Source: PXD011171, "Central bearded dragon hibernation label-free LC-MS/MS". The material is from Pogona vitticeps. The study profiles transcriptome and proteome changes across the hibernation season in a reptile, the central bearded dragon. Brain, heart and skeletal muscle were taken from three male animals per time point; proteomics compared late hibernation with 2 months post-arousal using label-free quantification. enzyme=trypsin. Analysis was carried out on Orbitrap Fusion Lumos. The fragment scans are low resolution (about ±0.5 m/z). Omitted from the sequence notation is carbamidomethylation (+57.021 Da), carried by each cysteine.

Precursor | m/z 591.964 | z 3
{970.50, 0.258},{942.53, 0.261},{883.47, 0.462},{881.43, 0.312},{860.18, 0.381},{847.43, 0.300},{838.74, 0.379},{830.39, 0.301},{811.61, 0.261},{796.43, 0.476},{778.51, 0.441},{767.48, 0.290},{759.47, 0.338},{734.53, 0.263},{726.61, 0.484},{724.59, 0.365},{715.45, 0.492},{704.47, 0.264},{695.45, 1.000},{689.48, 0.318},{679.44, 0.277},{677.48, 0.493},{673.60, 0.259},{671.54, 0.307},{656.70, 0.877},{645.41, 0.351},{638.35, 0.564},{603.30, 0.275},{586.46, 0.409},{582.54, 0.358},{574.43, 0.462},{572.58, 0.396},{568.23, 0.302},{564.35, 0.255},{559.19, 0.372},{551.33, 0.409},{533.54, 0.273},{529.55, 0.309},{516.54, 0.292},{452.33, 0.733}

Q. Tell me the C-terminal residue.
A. Arginine, i.e. R.

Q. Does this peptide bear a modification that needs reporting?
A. None.

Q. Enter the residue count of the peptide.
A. The peptide is 17 residues long.

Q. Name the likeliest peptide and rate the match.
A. QYKISSPSSTGSVGYGR (prob. 0.99)

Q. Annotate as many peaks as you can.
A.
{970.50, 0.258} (y(10)),{942.53, 0.261} (none),{883.47, 0.462} (y(9)),{881.43, 0.312} (none),{860.18, 0.381} (none),{847.43, 0.300} (none),{838.74, 0.379} (none),{830.39, 0.301} (none),{811.61, 0.261} (none),{796.43, 0.476} (y(8)),{778.51, 0.441} (none),{767.48, 0.290} (none),{759.47, 0.338} (none),{734.53, 0.263} (none),{726.61, 0.484} (none),{724.59, 0.365} (none),{715.45, 0.492} (none),{704.47, 0.264} (none),{695.45, 1.000} (y(7)),{689.48, 0.318} (none),{679.44, 0.277} (a(6)),{677.48, 0.493} (none),{673.60, 0.259} (none),{671.54, 0.307} (none),{656.70, 0.877} (none),{645.41, 0.351} (none),{638.35, 0.564} (y(6)),{603.30, 0.275} (b(5)-NH3 or b(12)-H2O++),{586.46, 0.409} (none),{582.54, 0.358} (none),{574.43, 0.462} (none),{572.58, 0.396} (none),{568.23, 0.302} (none),{564.35, 0.255} (none),{559.19, 0.372} (none),{551.33, 0.409} (y(5)),{533.54, 0.273} (none),{529.55, 0.309} (none),{516.54, 0.292} (none),{452.33, 0.733} (y(4))

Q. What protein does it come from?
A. Actin-binding LIM protein 2 (ABLIM2, A0A6J0UTC9), residues 361 to 377.